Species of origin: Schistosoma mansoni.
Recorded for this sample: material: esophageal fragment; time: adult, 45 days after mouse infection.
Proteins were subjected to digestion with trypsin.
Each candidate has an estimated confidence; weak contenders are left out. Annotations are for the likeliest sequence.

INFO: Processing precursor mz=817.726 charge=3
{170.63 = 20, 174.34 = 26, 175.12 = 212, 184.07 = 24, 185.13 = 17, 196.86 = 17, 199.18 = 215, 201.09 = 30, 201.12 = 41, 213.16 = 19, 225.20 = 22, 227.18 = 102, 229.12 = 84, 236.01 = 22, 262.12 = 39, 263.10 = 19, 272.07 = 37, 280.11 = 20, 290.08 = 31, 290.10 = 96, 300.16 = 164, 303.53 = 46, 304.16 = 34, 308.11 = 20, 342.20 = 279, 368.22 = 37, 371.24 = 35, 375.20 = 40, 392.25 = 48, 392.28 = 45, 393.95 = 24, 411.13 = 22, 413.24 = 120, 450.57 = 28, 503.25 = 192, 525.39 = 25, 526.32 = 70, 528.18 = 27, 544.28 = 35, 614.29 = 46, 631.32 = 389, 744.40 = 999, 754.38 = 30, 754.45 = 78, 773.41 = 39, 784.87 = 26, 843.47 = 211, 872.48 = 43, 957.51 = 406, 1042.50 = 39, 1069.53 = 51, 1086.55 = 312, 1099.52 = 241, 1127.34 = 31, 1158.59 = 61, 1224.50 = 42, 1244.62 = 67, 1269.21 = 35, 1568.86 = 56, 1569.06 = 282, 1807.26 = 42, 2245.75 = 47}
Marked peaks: y1+ +R (175.12); y2+ +E (304.16); y3+ +A (375.20); y4+ +Q (503.25); y5+ +Q (631.32); y6+ +I (744.40); y7+ +V (843.47); y8+ +N (957.51); y9+ +E (1086.55); y11+ +SA (1244.62); b2+ +LL (227.18); b3+ +D (342.20); b5+ +LA (526.32); y5-NH3+ (614.29); y9-NH3+ (1069.53); a2+ (199.18); internal LA (185.13); internal AE (201.09); internal LD-CO (201.12); internal VI (213.16); internal LD (229.12); internal FN (262.12); internal EC(+57.02)-H2O (272.07); internal C(+57.02)F-CO (280.11); internal EC(+57.02) (290.08); internal DLA (300.16); internal C(+57.02)F (308.11); internal LDLA (413.24)
Top hit: LLDLAMEC(+57.02)FNSAENVIQQAER, probability 0.98
Elemental formula: C103H167N29O36S2
Explained intensity: 71%
Precursor neutral mass: 2450.156 Da
Residues whose order the peaks leave open: L4-A5, M6-N10, S11-A12